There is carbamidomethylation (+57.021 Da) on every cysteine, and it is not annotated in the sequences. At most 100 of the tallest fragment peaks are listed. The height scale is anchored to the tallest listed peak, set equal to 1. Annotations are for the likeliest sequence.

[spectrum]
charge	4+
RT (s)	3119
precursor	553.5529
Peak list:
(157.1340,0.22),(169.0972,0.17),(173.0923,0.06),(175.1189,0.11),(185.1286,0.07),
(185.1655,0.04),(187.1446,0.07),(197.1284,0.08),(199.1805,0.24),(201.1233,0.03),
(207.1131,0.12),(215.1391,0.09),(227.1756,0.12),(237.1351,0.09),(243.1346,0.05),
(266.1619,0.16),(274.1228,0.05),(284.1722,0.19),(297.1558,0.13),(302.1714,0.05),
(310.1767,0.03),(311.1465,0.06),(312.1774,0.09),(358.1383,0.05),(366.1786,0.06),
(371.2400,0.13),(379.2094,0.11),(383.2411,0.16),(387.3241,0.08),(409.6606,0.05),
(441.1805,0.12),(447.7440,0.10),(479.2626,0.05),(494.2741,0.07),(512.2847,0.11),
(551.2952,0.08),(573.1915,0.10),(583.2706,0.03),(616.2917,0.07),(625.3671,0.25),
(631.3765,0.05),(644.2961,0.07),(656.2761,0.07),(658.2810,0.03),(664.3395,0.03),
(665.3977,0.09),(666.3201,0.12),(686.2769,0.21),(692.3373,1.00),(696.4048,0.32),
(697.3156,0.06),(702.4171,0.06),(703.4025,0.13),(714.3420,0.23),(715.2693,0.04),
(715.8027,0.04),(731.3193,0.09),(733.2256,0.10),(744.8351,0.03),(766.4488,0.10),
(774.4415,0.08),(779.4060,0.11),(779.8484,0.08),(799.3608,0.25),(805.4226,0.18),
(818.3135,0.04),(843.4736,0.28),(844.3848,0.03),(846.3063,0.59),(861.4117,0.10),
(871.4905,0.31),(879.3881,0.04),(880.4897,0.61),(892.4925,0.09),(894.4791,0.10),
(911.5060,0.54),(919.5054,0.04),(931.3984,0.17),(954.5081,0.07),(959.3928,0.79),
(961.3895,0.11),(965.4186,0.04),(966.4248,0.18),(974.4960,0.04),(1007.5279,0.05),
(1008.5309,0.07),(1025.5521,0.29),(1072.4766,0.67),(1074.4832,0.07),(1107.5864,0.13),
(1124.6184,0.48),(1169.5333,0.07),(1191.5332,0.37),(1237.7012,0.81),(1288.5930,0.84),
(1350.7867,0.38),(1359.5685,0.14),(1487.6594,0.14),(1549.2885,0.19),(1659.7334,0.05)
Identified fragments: y1 = 175.12, y8 = 911.51, y9 = 1025.55, y10 = 1124.62, y11 = 1237.70, y12 = 1350.79, b6 = 714.34, b7 = 861.41, b8 = 974.50, y8-NH3 = 894.48, y8-NH3++ = 447.74, y9-NH3 = 1008.53, y10-NH3 = 1107.59, b5-NH3 = 583.27, b6-NH3 = 697.32, b7-NH3 = 844.38, int. ENN = 358.14
Rank 1: KIDENNFLIVNPGSLERPR
Probability: 0.90
Also possible: none
Cleavages seen: 7 of 18
From protein: Phosphoesterase (FUT82_03695, A0A0B7H294)
Location: 162-180
Residues the ladder does not order: K1-N6, P12-P18

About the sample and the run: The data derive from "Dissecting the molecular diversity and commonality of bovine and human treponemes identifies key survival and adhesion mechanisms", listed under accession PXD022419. Proteins were cut into peptides with trypsin. Source instrument: Q Exactive.